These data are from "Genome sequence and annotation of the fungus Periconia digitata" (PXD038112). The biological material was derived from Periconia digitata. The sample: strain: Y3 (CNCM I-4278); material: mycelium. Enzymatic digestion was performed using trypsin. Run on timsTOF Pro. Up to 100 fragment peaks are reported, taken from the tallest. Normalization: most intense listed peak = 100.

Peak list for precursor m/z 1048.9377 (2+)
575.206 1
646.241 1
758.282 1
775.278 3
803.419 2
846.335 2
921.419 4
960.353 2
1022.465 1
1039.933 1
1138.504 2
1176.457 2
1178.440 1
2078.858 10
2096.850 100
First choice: SWADDAEANDTPSETASSSR
Estimated probability: 90%
Lower-ranked matches: nothing close
Precursor error: +2.0 ppm
Explained intensity: 88%
Backbone bonds with an ion: 7 of 19
From protein: HTH La-type RNA-binding domain-containing protein (PDIGIT_LOCUS914, A0A9W4U2B0)
Position in protein: 63-82
Peak assignments: 575.206 (b5), 646.241 (b6), 775.278 (b7), 846.335 (b8), 921.419 (y9), 960.353 (b9), 1022.465 (y10), 1039.933 (p-H2O++), 1176.457 (b11), 2096.850 (p)